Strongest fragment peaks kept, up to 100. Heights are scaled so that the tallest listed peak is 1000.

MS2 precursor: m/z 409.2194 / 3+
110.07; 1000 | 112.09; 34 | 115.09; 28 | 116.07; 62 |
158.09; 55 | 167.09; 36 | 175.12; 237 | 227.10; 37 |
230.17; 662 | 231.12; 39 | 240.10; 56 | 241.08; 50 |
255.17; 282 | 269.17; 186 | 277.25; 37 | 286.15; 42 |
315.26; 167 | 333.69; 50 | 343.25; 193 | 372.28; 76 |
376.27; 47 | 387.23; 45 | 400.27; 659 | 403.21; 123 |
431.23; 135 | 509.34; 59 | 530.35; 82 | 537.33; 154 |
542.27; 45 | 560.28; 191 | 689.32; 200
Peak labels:
immonium H	110.07
immonium R-NH3	112.09
y1-NH3	158.09
y1	175.12
tag ion	230.17
b3++	269.17
y2-NH3	286.15
a1	315.26
b4++	333.69
b1	343.25
a2	372.28
b2	400.27
p-H2O+++	403.21
y3	431.23
a3	509.34
b3	537.33
y4-H2O	542.27
y4	560.28
y5	689.32
Potential peptides:
#1 [+229.1629]-LGHEEQQR 99%
Mods: a TMT 6/10/11-plex tag on the N-terminus
Theoretical neutral mass: 1224.6414 Da
Mass error: -4.1 ppm
Intensity explained: 84%
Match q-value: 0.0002
Precursor neutral mass: 1224.636 Da

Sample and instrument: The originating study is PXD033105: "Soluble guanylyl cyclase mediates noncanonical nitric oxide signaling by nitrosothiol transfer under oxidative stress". The study covers Mus musculus and Rattus norvegicus. Proteins were digested with trypsin. The experiment used Q Exactive HF as its mass spectrometer.